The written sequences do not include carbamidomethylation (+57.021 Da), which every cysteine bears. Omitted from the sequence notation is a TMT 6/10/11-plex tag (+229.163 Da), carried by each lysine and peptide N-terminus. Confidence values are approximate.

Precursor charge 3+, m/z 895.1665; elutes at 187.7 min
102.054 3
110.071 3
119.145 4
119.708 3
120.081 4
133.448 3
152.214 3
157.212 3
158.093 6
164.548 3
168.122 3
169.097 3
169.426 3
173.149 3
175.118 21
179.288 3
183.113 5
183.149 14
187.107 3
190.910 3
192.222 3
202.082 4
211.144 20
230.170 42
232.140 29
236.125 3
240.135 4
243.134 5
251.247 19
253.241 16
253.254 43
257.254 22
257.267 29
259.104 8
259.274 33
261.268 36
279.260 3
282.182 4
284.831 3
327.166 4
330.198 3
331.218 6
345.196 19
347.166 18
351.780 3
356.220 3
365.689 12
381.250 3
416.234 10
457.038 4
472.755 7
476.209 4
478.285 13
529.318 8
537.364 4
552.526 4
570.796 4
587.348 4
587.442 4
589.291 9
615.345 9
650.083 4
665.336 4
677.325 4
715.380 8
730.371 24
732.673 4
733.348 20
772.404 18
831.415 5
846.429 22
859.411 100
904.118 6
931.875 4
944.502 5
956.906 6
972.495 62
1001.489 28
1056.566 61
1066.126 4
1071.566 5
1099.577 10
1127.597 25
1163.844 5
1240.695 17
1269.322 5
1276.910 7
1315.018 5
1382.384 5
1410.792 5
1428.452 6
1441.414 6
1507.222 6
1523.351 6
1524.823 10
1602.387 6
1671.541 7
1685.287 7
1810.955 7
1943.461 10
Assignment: DAIADGLVDLLKPSVEEIDGR
Est. probability: 0.98
Mods: only the fixed ones
Molecular formula: C112[13C]8H201N27[15N]2O39
Intensity explained: 20%
Bonds covered: 11 of 20
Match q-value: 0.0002
Protein: Biogenesis of lysosome-related organelles complex 1 subunit 7 (MGAL_10B049821, A0A8B6GU05)
What each peak is: 175.118 y1, 232.140 y2, 347.166 y3, 589.291 y5, 1001.489 y9, 345.196 b1, 416.234 b2, 529.318 b3, 715.380 b5, 772.404 b6, 1099.577 b9, 158.093 y1-NH3, 102.054 imm. E, 230.170 cleaved tag
Probable co-eluting peptide: TFHDELVSNGLLAPLIGSIEGDR (3+), giving 476.209 y4, 478.285 b2, 615.345 b3, 730.371 b4, 733.348 y7, 846.429 y8, 859.411 b5, 972.495 b6, 1056.566 y10, 1071.566 b7, 1127.597 y11, 1410.792 y14, 1524.823 y15

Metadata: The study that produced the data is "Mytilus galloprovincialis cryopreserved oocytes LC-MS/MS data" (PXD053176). The sample comes from Mytilus galloprovincialis. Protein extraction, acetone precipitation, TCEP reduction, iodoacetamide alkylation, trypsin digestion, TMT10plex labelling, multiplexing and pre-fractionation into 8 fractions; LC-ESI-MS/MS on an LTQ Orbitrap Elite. Recorded for this sample: material: oocytes; multiplexed conditions: seawater control, DMSO 1.5 M, ethylene glycol 1.5 M, each cryoprotectant with flash freezing or monitored slow freezing; fraction: 5. Digestion protease: trypsin. Instrument for these spectra: LTQ Orbitrap Elite.